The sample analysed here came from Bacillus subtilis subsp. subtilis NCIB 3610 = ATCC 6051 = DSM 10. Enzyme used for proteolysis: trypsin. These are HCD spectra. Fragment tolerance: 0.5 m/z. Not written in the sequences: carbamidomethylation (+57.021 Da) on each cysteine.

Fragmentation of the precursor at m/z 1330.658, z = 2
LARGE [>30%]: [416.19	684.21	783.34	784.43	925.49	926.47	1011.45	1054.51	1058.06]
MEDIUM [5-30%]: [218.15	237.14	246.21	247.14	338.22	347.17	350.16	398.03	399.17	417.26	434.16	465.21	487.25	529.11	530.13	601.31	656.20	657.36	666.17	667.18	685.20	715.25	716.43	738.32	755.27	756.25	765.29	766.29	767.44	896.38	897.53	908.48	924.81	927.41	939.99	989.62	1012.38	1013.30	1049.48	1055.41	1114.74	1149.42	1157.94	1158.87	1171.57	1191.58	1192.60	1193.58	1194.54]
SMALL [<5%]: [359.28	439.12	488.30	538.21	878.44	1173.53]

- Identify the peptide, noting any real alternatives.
  * NMTSIHVIDCIGQHEPINNAGIAR: 99%

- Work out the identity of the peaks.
  246.21: y2 +AR
359.28: y3 +I
416.19: y4 +G
487.25: y5 +A
601.31: y6 +N
715.25: y7 +N
925.49: y9 +PI
1054.51: y10 +E
1191.58: y11 +H
347.17: b3 +NMT
434.16: b4 +S
684.21: b6 +IH
783.34: b7 +V
896.38: b8 +I
1011.45: b9 +D
1171.57: b10 +C
399.17: y4-NH3
908.48: y9-NH3
1173.53: y11-H2O
529.11: b5-H2O
666.17: b6-H2O
667.18: b6-NH3
765.29: b7-H2O
766.29: b7-NH3
878.44: b8-H2O
218.15: a2
656.20: a6
755.27: a7
417.26: y4 M+1
488.30: y5 M+1
685.20: b6 M+1
716.43: y7 M+1
767.44: b7-NH3 M+1
784.43: b7 M+1
897.53: b8 M+1
926.47: y9 M+1
1055.41: y10 M+1

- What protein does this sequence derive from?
  HTH-type transcriptional regulator PchR (pchR, P40762), residues 46 to 69.

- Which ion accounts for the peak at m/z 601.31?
  The ion y6 accounts for m/z 601.31: the last 6 residues (NAGIAR), charge 1+.

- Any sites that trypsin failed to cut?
  There are none.